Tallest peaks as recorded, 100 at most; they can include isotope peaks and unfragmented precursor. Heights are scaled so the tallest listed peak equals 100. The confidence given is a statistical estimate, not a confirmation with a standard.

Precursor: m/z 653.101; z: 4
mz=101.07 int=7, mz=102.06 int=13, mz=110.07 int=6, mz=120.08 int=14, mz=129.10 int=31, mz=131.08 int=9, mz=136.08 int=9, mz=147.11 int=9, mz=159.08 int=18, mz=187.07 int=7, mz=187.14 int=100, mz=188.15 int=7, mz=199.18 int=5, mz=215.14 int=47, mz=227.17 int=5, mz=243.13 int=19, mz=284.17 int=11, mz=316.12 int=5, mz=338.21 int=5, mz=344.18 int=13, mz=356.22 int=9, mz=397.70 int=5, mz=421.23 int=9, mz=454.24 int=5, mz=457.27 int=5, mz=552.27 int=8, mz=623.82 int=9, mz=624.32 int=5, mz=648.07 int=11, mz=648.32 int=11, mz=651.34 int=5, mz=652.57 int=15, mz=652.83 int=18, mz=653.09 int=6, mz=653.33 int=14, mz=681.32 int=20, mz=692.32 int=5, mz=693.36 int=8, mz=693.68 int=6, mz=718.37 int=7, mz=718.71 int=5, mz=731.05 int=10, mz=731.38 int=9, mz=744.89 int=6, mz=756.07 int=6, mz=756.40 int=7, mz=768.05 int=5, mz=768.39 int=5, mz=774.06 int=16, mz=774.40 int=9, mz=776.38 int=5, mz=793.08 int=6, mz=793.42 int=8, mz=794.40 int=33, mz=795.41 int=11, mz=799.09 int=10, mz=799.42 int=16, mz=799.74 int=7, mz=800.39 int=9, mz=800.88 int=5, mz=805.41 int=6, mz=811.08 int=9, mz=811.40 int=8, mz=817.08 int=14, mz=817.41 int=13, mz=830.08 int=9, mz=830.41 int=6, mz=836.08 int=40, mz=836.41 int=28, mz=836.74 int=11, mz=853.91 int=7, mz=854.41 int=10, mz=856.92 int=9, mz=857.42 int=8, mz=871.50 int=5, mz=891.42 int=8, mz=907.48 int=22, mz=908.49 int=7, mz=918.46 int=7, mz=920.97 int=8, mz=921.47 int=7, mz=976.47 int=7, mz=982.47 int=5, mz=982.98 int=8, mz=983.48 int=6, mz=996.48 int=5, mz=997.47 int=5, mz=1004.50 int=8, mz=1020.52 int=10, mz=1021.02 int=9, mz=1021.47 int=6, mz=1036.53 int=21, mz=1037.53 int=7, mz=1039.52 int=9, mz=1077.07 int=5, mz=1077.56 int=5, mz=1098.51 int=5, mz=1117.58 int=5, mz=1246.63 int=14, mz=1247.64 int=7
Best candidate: TLELLAQKLGDYDIEILEMHHK
Confidence in the match: 0.99
Modified residues: none
Calculated mass: 2608.3571 Da
Share of listed intensity explained: 54%
Bonds covered: 15 of 21
From protein: 4-hydroxy-tetrahydrodipicolinate reductase (dapB, Q6LYR5)
Residues: 141-162
Species: Methanococcus maripaludis
Stretches of unproven order: T1-L2, A6-Q7, G10-I14
Annotated peaks: 187.14 [a2], 215.14 [b2], 794.40 [y6], 129.10 [y1-H2O], 907.48 [y7], 1036.53 [y8], 681.32 [y5], 243.13 [internal LE], 1246.63 [y10-H2O], 102.06 [imm E], 344.18 [b3], 795.41 [y6 M+1], 284.17 [y2], 1020.52 [y17²⁺], 799.09 [y20³⁺], 1021.02 [y17²⁺ M+1], 856.92 [y14²⁺], 800.39 [y13²⁺], 623.82 [y10-H2O²⁺], 147.11 [y1], 421.23 [y3], 356.22 [internal LEL], 136.08 [imm Y], 920.97 [y15²⁺], 552.27 [y4], 857.42 [y14²⁺ M+1], 718.37 [y18³⁺], 101.07 [imm Q], 908.49 [y7 M+1], 976.47 [y16-NH3²⁺], 921.47 [y15²⁺ M+1], 756.40 [y19³⁺ M+1], 188.15 [a2 M+1], 1037.53 [y8 M+1], 756.07 [y19³⁺], 110.07 [imm H], 199.18 [internal LL-CO], 397.70 [y6²⁺], 227.17 [internal LL], 624.32 [y10-H2O²⁺ M+1], 454.24 [y7²⁺], 718.71 [y18³⁺ M+1], 776.38 [y6-H2O], 1077.07 [y18²⁺], 338.21 [internal LEL-H2O], 800.88 [y13²⁺ M+1], 457.27 [b4]

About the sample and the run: The study's record names Nitratidesulfovibrio vulgaris str. Hildenborough and Methanococcus maripaludis S2. Recorded for this sample: treatment: monoculture; material: whole cells; medium: CCMA medium, anaerobic, 37 °C; time: stationary phase. Digestion protease: trypsin. Setup: Orbitrap Exploris 480, HCD.